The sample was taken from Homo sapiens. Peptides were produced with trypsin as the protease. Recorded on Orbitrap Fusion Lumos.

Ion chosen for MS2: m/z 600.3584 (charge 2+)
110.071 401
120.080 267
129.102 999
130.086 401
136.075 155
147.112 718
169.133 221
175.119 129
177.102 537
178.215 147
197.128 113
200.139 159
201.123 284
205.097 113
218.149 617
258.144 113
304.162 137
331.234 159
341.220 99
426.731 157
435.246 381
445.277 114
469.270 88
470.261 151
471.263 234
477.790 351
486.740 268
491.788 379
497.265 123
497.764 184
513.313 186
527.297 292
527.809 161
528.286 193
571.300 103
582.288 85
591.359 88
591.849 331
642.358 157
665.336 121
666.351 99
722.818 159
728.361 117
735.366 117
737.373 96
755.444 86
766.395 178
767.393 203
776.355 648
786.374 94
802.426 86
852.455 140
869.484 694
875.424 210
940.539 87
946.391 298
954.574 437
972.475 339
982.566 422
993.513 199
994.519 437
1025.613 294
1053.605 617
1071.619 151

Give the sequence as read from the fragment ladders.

The precursor at m/z 600.3584, charge 2+, has a neutral mass of 1198.702 Da.

y ladder, read from the C-terminal end, beginning with water plus a proton (19.018):
y1 147.112: +128.094 = K
y2 218.149: +71.037 = A
y3 331.234: +113.085 = L/I
y4 445.277: +114.043 = N
y? 802.426: +357.149 = a stretch of undetermined residues
y? 1071.619: +269.193 = possibly L/I + R
Gap from the last y ion to MH+: 128.09 = K

b series, N-terminal residue first, counted from a proton (1.007):
b? 513.313: +512.306 = a stretch of undetermined residues
b? 642.358: +129.045 = E
b? 755.444: +113.086 = L/I
b? 869.484: +114.040 = N
b? 982.566: +113.082 = L/I
b? 1053.605: +71.039 = A
The last b ion falls 128.09 short of MH+ minus water, which corresponds to K

Given the precursor mass, the b ion at 513.313 and the y ion at 802.426 break bonds that are 115.02 apart: D

Sequence with mass gaps: K<269.193>DELNLAK. L = Leu or Ile.

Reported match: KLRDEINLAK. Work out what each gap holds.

269.193 = LR (calculated 269.185)
Calculated mass 1198.703 Da; observed 1198.702 Da.

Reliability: near certain, 99%
Ions assigned:
mz,ion
147.112,y1
218.149,y2
331.234,y3
445.277,y4
802.426,y7
1071.619,y9
513.313,b4
642.358,b5
755.444,b6
869.484,b7
435.246,b7++
982.566,b8
491.788,b8++
1053.605,b9
129.102,y1-H2O
130.086,y1-NH3
200.139,y2-H2O
201.123,y2-NH3
471.263,y8-NH3++
852.455,b7-NH3
426.731,b7-NH3++
954.574,a8
1025.613,a9
591.359,precursor-H2O++
591.849,precursor-NH3++
341.220,internal INL
470.261,internal EINL